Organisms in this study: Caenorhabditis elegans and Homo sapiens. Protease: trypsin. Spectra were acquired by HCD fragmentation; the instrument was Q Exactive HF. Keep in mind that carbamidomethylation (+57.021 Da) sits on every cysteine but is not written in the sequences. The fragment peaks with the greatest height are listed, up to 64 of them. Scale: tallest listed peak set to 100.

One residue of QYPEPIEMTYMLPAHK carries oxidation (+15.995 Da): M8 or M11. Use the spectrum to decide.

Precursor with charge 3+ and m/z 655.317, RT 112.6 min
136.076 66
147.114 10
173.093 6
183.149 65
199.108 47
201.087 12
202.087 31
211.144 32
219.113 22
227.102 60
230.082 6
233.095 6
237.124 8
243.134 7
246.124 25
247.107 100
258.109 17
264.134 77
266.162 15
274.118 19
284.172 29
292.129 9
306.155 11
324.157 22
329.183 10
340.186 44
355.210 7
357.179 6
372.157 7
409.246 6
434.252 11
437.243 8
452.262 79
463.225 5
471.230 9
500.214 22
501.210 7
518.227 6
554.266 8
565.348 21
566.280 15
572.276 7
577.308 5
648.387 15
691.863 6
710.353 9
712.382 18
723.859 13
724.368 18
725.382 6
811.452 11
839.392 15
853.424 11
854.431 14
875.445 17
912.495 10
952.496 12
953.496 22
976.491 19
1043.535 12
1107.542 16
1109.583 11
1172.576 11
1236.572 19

The residue carrying it is M11: QYPEPIEMTYM(+15.99)LPAHK. The assignment to M11 agrees with y6 at 712.382, y7 at 875.445 and y8 at 976.491, while the assignment to M8 does not.

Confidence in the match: firm
Peak assignments: y1 (147.114); y2 (284.172); y3 (355.210); y4 (452.262); y5 (565.348); y6 (712.382); y7 (875.445); y8 (976.491); y9 (1107.542); y9++ (554.266); y10 (1236.572); y12++ (723.859); b2 (292.129); b4 (518.227); y2-H2O (266.162); y4-H2O (434.252); y6-CH4SO (648.387); y7-CH4SO (811.452); y8-CH4SO (912.495); y9-CH4SO (1043.535); y10-CH4SO (1172.576); y12-CH4SO++ (691.863); b2-H2O (274.118); b3-NH3 (372.157); b4-H2O (500.214); b6-H2O (710.353); b7-H2O (839.392); a2 (264.134); int. PAH (306.155); int. PEP (324.157); int. EPI (340.186); int. PEPI (437.243); int. PIEM (471.230); int. PEPIE (566.280); int. PIEMT (572.276); immonium Y (136.076)